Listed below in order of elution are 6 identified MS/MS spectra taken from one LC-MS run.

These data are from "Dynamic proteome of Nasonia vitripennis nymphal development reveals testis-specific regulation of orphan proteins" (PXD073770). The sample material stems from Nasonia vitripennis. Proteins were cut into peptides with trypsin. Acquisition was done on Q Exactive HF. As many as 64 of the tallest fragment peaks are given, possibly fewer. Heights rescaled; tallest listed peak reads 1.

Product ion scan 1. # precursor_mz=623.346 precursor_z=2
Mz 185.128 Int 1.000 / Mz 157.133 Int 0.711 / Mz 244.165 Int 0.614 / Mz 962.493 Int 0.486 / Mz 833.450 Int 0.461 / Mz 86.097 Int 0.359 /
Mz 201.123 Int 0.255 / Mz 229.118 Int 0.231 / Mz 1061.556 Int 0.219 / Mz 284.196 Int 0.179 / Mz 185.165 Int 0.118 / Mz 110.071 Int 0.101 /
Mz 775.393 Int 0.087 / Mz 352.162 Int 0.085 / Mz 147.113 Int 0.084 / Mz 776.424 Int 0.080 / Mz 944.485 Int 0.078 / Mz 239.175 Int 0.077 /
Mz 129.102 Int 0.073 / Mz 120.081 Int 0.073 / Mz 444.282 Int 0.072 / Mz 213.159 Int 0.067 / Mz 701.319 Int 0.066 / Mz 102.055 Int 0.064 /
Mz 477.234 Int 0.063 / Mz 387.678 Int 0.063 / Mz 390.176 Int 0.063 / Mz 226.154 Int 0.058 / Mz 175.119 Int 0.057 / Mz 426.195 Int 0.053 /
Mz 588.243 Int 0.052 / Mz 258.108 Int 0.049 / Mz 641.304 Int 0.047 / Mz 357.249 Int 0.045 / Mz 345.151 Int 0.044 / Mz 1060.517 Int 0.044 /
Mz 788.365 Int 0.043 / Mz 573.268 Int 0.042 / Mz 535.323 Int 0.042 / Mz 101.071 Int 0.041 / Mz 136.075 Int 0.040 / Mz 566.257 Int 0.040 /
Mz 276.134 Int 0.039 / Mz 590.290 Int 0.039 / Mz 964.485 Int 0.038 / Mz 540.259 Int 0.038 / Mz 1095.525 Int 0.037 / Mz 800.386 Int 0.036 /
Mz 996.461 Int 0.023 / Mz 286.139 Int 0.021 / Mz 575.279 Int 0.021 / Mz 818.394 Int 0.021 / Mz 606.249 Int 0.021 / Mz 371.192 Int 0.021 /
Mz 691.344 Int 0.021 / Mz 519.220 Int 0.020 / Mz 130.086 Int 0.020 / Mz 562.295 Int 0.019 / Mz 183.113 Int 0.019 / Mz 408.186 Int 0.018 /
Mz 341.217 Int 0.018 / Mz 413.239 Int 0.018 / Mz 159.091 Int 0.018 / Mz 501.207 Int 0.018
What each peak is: 147.113: y1 +K; 244.165: y2 +P; 357.249: y3 +I; 444.282: y4 +S; 776.424: y7 +GFQ; 833.450: y8 +G; 962.493: y9 +E; 1061.556: y10 +V; 185.128: b2 +AL; 284.196: b3 +V; 413.239: b4 +E; 129.102: y1-H2O; 130.086: y1-NH3; 226.154: y2-H2O; 944.485: y9-H2O; 157.133: a2; 183.113: internal SI-H2O; 185.165: internal LV-CO; 201.123: internal SI; 213.159: internal LV; 229.118: internal VE; 276.134: internal FQ; 286.139: internal VEG; 390.176: internal GGFQ; 86.097: L/I immonium; 101.071: Q immonium; 102.055: E immonium; 120.081: F immonium
Sequence: ALVEGGFQSIPK (99%)
Bond coverage: 8 of 11
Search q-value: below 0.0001
Measured neutral mass: 1244.677 Da

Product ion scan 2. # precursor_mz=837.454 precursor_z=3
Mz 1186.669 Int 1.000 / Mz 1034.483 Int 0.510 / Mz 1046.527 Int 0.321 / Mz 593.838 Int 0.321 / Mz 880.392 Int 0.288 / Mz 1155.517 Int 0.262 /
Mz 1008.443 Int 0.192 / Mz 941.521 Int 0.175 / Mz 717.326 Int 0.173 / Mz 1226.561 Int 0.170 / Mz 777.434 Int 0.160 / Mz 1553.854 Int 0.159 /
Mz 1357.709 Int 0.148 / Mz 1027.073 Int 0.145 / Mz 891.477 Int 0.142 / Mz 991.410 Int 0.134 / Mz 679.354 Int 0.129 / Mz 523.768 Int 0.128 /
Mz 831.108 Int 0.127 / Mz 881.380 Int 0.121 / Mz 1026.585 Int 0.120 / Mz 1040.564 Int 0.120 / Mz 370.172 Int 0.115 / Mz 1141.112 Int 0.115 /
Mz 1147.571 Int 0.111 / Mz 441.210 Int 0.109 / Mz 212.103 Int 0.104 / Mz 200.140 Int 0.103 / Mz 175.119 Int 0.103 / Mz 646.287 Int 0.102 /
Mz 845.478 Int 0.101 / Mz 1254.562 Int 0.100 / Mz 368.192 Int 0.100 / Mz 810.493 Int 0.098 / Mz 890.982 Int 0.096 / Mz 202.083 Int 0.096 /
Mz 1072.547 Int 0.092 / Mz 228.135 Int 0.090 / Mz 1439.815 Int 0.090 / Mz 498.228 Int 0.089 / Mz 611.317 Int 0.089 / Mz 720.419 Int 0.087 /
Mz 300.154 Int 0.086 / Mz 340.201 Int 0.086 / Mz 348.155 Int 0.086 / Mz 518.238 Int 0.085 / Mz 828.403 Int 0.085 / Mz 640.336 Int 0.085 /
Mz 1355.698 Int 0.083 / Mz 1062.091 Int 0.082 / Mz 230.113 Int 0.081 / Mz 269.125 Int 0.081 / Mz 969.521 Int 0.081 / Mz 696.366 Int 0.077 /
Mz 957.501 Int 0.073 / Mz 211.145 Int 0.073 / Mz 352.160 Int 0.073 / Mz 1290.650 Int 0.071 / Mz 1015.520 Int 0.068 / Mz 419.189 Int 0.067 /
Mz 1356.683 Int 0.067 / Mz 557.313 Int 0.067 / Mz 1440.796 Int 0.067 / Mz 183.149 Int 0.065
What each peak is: 1186.669: y11; 593.838: y11²⁺; 1439.815: y14 +PGV; 720.419: y14²⁺; 1553.854: y16 +GG; 777.434: y16²⁺; 941.521: y19²⁺ +TNI; 1062.091: y22²⁺ +AGI; 1141.112: y24²⁺ +GT; 230.113: b3 +SAA; 957.501: b11; 200.140: y2-H2O; 212.103: b3-H2O; 269.125: b4-H2O; 370.172: b5-H2O; 441.210: b6-H2O; 498.228: b7-H2O; 611.317: b8-H2O; 228.135: internal IGG
Sequence: SAAGTAGITNIGGPGVPSATEKLELAK (90%)
Bond coverage: 6 of 26
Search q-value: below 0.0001
Measured neutral mass: 2509.340 Da
Likely also present: VAEFAFQYAQDNNR (2+, m/z 836.89): 175.119: y1; 300.154: b3; 646.287: y5; 717.326: y6; 880.392: y7; 1155.517: y9; 1226.561: y10

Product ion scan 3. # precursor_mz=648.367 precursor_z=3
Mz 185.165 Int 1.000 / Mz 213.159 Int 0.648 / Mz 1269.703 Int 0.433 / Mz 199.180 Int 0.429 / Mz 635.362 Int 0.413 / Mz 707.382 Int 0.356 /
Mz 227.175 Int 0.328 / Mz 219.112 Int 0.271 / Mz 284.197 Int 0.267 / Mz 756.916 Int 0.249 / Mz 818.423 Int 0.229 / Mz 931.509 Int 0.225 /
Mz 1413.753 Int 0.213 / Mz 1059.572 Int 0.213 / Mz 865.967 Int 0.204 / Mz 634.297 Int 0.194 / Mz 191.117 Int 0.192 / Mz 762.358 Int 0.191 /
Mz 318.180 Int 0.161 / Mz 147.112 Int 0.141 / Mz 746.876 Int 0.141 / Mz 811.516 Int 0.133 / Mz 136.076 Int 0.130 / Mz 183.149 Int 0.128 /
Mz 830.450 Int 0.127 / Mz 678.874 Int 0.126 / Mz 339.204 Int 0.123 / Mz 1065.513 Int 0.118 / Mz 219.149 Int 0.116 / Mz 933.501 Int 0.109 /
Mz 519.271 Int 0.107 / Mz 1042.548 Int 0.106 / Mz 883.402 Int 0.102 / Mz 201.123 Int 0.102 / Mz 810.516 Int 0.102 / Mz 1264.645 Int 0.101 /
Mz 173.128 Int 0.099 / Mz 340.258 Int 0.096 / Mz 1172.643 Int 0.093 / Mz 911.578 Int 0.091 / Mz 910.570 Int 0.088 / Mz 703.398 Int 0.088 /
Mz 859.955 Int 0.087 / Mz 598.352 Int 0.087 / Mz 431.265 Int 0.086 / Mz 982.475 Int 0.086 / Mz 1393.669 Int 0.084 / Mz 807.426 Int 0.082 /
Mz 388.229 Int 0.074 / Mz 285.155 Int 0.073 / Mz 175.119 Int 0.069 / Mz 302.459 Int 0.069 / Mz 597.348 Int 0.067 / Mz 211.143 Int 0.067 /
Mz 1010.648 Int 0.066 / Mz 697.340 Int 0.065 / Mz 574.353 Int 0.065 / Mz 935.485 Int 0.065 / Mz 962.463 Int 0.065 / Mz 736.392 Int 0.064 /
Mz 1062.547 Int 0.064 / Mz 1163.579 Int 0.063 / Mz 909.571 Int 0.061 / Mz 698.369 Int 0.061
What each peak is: 147.112: y1 +K; 574.353: y5; 703.398: y6 +E; 818.423: y7 +D; 931.509: y8 +I; 1059.572: y9 +Q; 1172.643: y10 +I; 1269.703: y11 +P; 635.362: y11²⁺; 678.874: y12²⁺ +S; 1413.753: y13 +G; 707.382: y13²⁺; 756.916: y14²⁺ +V; 830.450: y15²⁺ +F; 865.967: y16²⁺ +A; 213.159: b2 +IV; 284.197: b3 +A; 431.265: b4 +F; 1042.548: y9-NH3; 185.165: a2; 183.149: internal PI-CO; 191.117: internal AF-CO; 211.143: internal PI; 219.112: internal AF; 318.180: internal VAF; 339.204: internal PIQ
Sequence: IVAFVGSPIQIDEKEAVK (99%)
Bond coverage: 13 of 17
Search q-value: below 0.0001
Measured neutral mass: 1942.079 Da

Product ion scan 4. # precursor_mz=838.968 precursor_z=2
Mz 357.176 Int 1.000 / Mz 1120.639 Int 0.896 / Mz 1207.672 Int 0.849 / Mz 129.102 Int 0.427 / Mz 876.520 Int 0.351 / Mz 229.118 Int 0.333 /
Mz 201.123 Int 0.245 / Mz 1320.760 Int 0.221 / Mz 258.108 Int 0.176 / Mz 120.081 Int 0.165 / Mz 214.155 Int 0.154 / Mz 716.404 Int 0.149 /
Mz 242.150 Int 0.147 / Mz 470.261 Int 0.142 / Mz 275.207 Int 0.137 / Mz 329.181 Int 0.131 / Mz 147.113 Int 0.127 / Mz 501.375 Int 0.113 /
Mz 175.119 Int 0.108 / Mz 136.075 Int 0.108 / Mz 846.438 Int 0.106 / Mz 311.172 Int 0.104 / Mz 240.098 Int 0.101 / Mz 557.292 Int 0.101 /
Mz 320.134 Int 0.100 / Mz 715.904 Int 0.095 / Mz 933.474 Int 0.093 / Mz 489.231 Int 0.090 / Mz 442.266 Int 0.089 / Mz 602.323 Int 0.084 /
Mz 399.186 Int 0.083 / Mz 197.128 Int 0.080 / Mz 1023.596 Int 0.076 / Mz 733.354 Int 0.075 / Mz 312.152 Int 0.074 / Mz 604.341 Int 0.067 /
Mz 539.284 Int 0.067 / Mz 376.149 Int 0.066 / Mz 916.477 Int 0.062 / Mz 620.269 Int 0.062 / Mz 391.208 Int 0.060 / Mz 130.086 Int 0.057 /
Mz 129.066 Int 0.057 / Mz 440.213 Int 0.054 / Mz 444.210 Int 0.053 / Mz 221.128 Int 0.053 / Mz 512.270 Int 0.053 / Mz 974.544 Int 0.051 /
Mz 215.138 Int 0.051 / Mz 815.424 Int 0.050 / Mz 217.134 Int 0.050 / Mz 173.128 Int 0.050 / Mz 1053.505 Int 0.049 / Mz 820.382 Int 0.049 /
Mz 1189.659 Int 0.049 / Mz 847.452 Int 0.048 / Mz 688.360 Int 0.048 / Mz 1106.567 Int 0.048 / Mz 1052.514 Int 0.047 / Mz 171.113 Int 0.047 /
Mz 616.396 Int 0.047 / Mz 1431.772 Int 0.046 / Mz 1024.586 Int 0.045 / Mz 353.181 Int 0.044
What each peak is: 147.113: y1 +K; 275.207: y2 +K; 501.375: y4 +LI; 616.396: y5 +D; 876.520: y7 +PY; 1023.596: y8 +F; 1120.639: y9 +P; 1207.672: y10 +S; 604.341: y10²⁺; 1320.760: y11 +I; 229.118: b2 +VE; 357.176: b3 +Q; 470.261: b4 +I; 557.292: b5 +S; 129.102: y1-H2O; 130.086: y1-NH3; 1189.659: y10-H2O; 1431.772: y12-NH3; 715.904: y12-H2O²⁺; 716.404: y12-NH3²⁺; 539.284: b5-H2O; 201.123: a2; 329.181: a3; 442.266: a4; 214.155: internal QI-CO; 240.098: internal EQ-H2O; 242.150: internal QI; 258.108: internal EQ; 376.149: internal PYD; 489.231: internal PYDL; 620.269: internal PFPYD; 733.354: internal PFPYDL; 120.081: F immonium; 136.075: Y immonium
Sequence: VEQISPFPYDLIKK (99%)
Bond coverage: 10 of 13
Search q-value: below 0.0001
Measured neutral mass: 1675.921 Da

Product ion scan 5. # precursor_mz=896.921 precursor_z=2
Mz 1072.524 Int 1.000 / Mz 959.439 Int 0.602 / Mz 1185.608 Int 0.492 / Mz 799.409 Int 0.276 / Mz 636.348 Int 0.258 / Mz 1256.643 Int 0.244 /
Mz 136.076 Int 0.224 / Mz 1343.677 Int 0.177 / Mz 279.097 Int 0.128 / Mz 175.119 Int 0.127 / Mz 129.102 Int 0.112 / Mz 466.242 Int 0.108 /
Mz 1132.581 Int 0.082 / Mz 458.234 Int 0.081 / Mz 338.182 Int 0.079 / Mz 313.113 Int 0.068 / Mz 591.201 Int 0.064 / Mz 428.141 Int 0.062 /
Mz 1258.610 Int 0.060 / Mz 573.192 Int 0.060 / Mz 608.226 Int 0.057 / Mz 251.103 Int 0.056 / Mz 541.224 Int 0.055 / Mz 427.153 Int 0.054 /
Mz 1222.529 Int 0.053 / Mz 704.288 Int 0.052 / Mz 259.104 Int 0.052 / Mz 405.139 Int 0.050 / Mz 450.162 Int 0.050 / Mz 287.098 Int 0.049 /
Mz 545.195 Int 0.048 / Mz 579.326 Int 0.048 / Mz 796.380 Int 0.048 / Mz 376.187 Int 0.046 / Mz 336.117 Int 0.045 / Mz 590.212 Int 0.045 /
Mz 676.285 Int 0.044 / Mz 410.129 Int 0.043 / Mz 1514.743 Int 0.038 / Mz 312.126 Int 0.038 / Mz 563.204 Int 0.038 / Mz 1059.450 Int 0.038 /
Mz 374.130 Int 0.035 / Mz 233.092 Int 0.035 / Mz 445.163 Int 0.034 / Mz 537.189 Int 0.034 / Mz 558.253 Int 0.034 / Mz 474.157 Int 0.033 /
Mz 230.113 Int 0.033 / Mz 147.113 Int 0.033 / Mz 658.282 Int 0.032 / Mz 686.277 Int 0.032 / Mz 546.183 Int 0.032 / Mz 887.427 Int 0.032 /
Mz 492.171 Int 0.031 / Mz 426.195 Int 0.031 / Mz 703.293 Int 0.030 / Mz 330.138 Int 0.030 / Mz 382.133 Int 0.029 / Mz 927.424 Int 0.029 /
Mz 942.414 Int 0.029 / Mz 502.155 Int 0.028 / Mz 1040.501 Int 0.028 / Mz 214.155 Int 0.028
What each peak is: 175.119: y1 +R; 338.182: y2 +Y; 466.242: y3 +Q; 579.326: y4 +L; 636.348: y5 +G; 799.409: y6 +Y; 959.439: y7 +C[Carbamidomethyl]; 1072.524: y8 +L; 1185.608: y9 +I; 1256.643: y10 +A; 1343.677: y11 +S; 1514.743: y13 +GN; 279.097: b2 +YD; 336.117: b3 +G; 450.162: b4 +N; 537.189: b5 +S; 608.226: b6 +A; 942.414: y7-NH3; 591.201: b6-NH3; 704.288: b7-NH3; 251.103: a2; 259.104: internal GNS; 287.098: internal DGN; 330.138: internal GNSA; 374.130: internal DGNS; 136.076: Y immonium
Sequence: YDGNSAILC[Carbamidomethyl]YGLQYR (99%)
Bond coverage: 13 of 14
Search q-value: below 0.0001
Measured neutral mass: 1791.827 Da

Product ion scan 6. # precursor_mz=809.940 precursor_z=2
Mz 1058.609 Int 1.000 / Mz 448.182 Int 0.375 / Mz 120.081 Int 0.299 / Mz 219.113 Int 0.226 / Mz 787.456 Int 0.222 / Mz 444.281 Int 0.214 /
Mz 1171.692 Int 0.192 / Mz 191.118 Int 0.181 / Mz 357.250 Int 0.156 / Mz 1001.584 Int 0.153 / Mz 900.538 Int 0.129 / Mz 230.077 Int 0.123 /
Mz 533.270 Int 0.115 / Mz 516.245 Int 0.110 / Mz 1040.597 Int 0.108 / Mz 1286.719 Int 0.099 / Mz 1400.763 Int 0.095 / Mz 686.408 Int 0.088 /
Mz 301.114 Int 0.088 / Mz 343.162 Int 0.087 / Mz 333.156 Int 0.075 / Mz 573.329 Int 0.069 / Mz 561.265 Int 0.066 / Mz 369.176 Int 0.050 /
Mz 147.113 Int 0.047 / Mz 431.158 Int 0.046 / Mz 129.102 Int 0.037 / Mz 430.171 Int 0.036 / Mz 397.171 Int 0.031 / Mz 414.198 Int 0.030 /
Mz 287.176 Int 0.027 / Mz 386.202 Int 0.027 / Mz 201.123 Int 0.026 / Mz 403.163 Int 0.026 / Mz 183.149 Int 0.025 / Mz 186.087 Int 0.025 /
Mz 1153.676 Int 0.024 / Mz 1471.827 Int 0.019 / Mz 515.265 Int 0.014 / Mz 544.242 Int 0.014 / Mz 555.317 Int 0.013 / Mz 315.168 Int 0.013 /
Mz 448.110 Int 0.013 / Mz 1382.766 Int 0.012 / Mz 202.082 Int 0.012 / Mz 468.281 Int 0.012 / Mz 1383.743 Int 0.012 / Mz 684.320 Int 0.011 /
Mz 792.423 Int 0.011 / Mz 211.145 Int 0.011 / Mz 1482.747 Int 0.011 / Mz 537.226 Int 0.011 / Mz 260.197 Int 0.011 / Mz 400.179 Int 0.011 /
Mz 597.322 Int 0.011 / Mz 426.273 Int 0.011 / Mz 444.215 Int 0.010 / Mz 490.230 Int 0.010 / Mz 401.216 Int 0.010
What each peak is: 147.113: y1 +K; 260.197: y2 +I; 357.250: y3 +P; 444.281: y4 +S; 573.329: y5 +E; 686.408: y6 +L; 787.456: y7 +T; 900.538: y8 +I; 1001.584: y9 +T; 1058.609: y10 +G; 1171.692: y11 +I; 1286.719: y12 +D; 1400.763: y13 +N; 219.113: b2 +FA; 333.156: b3 +N; 448.182: b4 +D; 561.265: b5 +I; 129.102: y1-H2O; 426.273: y4-H2O; 555.317: y5-H2O; 1040.597: y10-H2O; 1153.676: y11-H2O; 1383.743: y13-NH3; 430.171: b4-H2O; 431.158: b4-NH3; 544.242: b5-NH3; 191.118: a2; 533.270: a5; 183.149: internal PI-CO; 186.087: internal AN; 202.082: internal ND-CO; 211.145: internal PI; 230.077: internal ND; 301.114: internal AND; 343.162: internal NDI; 400.179: internal NDIG; 414.198: internal ANDI; 120.081: F immonium
Sequence: FANDIGTITLESPIK (99%)
Bond coverage: 13 of 14
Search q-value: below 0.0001
Measured neutral mass: 1617.865 Da